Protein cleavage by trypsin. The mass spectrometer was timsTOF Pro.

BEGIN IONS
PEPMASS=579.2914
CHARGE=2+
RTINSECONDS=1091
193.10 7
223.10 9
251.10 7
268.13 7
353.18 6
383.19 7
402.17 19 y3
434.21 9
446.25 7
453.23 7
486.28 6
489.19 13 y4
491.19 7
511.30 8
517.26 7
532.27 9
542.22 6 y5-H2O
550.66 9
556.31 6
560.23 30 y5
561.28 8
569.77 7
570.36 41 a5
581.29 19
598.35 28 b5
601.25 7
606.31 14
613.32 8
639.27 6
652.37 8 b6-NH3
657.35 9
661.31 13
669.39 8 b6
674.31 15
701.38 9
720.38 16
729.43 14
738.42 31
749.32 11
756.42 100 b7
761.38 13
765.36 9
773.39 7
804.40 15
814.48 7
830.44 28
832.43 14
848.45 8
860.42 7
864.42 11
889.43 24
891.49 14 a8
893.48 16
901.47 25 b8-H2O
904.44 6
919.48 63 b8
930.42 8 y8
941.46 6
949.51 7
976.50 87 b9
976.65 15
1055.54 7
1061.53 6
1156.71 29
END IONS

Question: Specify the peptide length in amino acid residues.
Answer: The peptide has 10 residues.

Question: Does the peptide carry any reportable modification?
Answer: No.

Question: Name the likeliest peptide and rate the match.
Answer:
* VKEQLASYGY (0.99)